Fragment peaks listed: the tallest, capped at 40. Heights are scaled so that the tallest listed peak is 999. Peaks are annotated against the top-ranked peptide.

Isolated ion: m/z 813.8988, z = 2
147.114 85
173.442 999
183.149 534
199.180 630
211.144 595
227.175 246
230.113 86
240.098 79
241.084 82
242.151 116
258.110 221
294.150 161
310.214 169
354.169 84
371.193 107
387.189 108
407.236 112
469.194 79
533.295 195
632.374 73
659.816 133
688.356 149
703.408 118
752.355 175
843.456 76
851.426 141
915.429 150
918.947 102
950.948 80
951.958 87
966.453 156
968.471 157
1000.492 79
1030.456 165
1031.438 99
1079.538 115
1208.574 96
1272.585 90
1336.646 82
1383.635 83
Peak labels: 147.11 -> y1, 199.18 -> a2, 227.18 -> b2, 294.15 -> y2, 371.19 -> LQE internal, 407.24 -> y3, 688.36 -> y6-CH4SO, 752.36 -> y6, 851.43 -> y7-CH4SO, 915.43 -> y7, 966.45 -> y8-CH4SO, 1030.46 -> y8, 1079.54 -> y9-CH4SO, 1208.57 -> y10-CH4SO, 1272.59 -> y10, 1383.64 -> y11-NH3
Plausible peptides: {"ILQELDYSEEIM(+15.99)K": "near certain, 99%"}
Theoretical neutral mass: 1625.7858 Da
Mass error: -1.7 ppm
Matched intensity: 38%
From protein: Putative pyruvate, phosphate dikinase regulatory protein (CD630_24110, Q181Z6)
Order not fixed by the main ion series: E4-L5, S8-E10

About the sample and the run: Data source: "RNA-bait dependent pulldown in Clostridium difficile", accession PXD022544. The sample was prepared from Clostridioides difficile 630. Conditions of this sample: strain: 630; material: cell lysate; extract: RNA-bait pull-down eluate (streptavidin beads). Cleavage enzyme: trypsin. Instrument used: Orbitrap Fusion. Fragmentation used: HCD.